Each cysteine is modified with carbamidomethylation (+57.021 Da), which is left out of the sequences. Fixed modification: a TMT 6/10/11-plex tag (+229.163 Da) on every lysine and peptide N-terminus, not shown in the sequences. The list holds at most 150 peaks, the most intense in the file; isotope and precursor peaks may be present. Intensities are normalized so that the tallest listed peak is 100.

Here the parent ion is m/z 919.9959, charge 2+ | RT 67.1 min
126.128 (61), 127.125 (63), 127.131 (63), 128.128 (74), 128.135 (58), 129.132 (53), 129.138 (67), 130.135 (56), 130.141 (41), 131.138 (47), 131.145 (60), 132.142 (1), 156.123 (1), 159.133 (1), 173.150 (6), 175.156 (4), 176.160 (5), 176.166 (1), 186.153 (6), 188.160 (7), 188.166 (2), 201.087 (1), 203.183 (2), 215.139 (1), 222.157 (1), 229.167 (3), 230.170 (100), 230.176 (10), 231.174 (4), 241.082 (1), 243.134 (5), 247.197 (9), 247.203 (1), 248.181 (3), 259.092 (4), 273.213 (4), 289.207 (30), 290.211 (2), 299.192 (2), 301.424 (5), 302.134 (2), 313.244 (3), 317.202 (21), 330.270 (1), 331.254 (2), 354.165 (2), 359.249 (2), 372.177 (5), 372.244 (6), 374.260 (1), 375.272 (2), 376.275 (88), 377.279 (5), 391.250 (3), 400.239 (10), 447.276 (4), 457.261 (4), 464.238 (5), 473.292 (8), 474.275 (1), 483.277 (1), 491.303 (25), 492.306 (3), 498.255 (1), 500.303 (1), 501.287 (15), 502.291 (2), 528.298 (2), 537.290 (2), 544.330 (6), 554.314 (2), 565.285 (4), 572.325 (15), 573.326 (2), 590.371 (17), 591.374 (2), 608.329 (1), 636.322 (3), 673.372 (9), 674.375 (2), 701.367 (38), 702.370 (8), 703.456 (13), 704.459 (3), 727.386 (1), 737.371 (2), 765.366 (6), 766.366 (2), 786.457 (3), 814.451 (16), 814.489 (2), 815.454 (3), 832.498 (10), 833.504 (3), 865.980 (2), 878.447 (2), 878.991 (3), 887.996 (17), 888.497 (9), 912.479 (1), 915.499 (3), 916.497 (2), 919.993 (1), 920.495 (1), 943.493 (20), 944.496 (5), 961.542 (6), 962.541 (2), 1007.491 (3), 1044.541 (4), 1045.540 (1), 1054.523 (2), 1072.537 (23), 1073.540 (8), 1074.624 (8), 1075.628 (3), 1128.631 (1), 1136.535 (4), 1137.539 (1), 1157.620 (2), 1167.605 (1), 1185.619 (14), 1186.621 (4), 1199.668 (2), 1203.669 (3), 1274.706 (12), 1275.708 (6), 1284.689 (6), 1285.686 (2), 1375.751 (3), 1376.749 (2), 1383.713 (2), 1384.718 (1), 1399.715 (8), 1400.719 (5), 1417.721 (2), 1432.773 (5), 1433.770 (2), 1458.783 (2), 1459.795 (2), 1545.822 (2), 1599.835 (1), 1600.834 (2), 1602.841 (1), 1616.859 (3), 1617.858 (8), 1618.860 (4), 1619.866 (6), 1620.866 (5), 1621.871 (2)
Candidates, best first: {"SM[Oxidation]TAELEELVDK": "99%"}
Bonds covered: 11 of 11 | Residues whose order the peaks leave open: none
Labelled peaks:
* 126.128 = tag reporter
* 127.125 = tag reporter
* 127.131 = tag reporter
* 128.128 = tag reporter
* 128.135 = tag reporter
* 129.132 = tag reporter
* 129.138 = tag reporter
* 130.135 = tag reporter
* 130.141 = tag reporter
* 131.138 = tag reporter
* 131.145 = tag reporter
* 132.142 = tag reporter 13C
* 230.170 = cleaved tag
* 231.174 = cleaved tag 13C
* 289.207 = a1
* 290.211 = a1 13C
* 302.134 = TAE internal
* 317.202 = b1
* 354.165 = ELE-H2O internal
* 359.249 = y1-NH3
* 372.177 = ELE internal
* 376.275 = y1
* 377.279 = y1 13C
* 400.239 = b2-CH4SO
* 464.238 = b2
* 473.292 = y2-H2O
* 474.275 = y2-NH3
* 491.303 = y2
* 492.306 = y2 13C
* 501.287 = b3-CH4SO
* 502.291 = b3-CH4SO 13C
* 537.290 = a3
* 565.285 = b3
* 572.325 = b4-CH4SO
* 573.326 = b4-CH4SO 13C
* 590.371 = y3
* 591.374 = y3 13C
* 608.329 = a4
* 636.322 = b4
* 701.367 = b5-CH4SO
* 702.370 = b5-CH4SO 13C
* 703.456 = y4
* 704.459 = y4 13C
* 737.371 = a5
* 765.366 = b5
* 766.366 = b5 13C
* 814.451 = b6-CH4SO
* 814.489 = y5-H2O
* 815.454 = b6-CH4SO 13C
* 832.498 = y5
* 833.504 = y5 13C
* 878.447 = b6
* 887.996 = precursor-CH4SO++
* 888.497 = precursor-CH4SO++ 13C
* 919.993 = precursor++
* 920.495 = precursor++ 13C
* 943.493 = b7-CH4SO
* 944.496 = b7-CH4SO 13C
* 961.542 = y6
* 962.541 = y6 13C
* 1007.491 = b7
* 1072.537 = b8-CH4SO
* 1073.540 = b8-CH4SO 13C
* 1074.624 = y7
* 1075.628 = y7 13C
* 1136.535 = b8
* 1137.539 = b8 13C
* 1185.619 = b9-CH4SO
* 1186.621 = b9-CH4SO 13C
* 1203.669 = y8
* 1274.706 = y9
* 1275.708 = y9 13C
* 1284.689 = b10-CH4SO
* 1285.686 = b10-CH4SO 13C
* 1375.751 = y10
* 1376.749 = y10 13C
* 1399.715 = b11-CH4SO
* 1400.719 = b11-CH4SO 13C
* 1458.783 = y11-CH4SO
* 1459.795 = y11-CH4SO 13C

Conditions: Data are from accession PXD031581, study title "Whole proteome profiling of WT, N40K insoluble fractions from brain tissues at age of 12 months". Sample source (organism): Mus musculus. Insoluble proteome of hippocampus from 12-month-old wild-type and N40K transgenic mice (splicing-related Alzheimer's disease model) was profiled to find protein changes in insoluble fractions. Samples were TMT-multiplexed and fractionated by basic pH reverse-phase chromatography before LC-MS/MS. Recorded for this sample: run type: fraction series; material: hippocampus; time: 12 months of age; extract: RIPA-insoluble fraction (8 M urea, 2% SDS); tmt mix: wild type and N40K transgenic; fraction: 36. Protease used: trypsin. Mass spectrometer: Q Exactive HF. Fragmentation method: HCD.